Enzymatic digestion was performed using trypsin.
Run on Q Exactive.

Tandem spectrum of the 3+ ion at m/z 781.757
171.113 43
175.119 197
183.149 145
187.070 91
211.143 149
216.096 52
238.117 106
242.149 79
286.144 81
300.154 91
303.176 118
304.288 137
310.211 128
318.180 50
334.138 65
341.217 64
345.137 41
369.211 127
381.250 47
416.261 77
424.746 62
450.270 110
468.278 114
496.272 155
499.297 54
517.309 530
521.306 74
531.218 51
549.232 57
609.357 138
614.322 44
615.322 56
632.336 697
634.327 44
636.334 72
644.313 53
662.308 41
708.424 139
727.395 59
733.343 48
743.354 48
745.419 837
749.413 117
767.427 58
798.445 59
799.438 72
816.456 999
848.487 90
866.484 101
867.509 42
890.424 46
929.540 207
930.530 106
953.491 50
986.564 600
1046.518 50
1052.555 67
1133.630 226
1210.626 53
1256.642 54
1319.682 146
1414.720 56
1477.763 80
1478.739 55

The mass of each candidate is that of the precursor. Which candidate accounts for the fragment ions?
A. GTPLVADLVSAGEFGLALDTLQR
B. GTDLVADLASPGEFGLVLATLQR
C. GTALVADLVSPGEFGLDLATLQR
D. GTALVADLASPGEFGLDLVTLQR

Option A.

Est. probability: 0.99
Fragment matches:
y7	816.456
y6	745.419
y5	632.336
y9	986.564
y4	517.309
y10	1133.630
y8	929.540
y1	175.119
internal PLVAD	496.272
internal PL	211.143
y12	1319.682
internal PL-CO	183.149
internal PLVADL	609.357
internal PLV	310.211
b4	369.211
y2	303.176
b8-H2O	749.413
b5	468.278
b5-H2O	450.270
b3-H2O	238.117
internal AD	187.070
internal ADL	300.154
b9-H2O	848.487
y14	1477.763
internal LQ	242.149
y3	416.261
b6-H2O	521.306
b7-H2O	636.334
internal GEF	334.138
a4	341.217
y7-H2O	798.445
b8	767.427
b15	1414.720
y4-H2O	499.297
b13	1210.626
internal SAG	216.096
internal FGL	318.180
internal PLVA	381.250
y5-H2O	614.322
internal VA	171.113
internal SAGE	345.137